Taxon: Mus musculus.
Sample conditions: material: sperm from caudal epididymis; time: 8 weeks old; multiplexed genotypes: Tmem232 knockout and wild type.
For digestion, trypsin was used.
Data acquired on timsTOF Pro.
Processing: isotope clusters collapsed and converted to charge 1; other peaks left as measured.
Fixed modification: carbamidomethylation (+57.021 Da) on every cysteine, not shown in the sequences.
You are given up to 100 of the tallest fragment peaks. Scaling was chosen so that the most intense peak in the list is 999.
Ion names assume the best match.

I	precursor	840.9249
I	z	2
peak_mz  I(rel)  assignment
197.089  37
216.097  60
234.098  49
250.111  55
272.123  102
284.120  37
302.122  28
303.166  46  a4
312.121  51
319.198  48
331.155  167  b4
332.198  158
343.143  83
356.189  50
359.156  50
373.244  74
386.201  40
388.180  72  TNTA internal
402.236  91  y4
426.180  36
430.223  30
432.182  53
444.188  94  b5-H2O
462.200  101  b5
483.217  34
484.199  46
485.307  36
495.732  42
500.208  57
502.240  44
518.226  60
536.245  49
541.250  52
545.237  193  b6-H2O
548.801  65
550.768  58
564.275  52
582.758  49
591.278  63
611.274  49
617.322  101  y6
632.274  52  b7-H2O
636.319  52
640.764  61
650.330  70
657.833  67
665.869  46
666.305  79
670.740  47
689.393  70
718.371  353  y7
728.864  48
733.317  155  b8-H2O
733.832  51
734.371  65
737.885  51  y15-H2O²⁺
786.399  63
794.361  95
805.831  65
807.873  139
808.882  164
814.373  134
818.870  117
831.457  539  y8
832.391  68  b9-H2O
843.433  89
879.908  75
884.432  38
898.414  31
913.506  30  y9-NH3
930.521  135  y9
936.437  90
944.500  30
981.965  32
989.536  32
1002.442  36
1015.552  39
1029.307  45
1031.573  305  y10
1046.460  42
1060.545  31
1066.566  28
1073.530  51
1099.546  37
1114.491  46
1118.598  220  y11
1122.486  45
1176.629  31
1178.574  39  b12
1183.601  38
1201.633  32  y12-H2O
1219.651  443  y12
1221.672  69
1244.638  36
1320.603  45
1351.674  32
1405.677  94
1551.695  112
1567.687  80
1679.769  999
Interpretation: STAAMTSTVLTNTAPSK
Probability: 99%
Formula: C69H121N19O27S | Monoisotopic mass: 1679.8400 Da | Matched intensity: 37% | Backbone bonds with an ion: 10 of 16 | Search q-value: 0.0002 | Species: Mus musculus | Measured neutral mass: 1679.835 Da | Order not shown by the fragments: S1-A4, A14-K17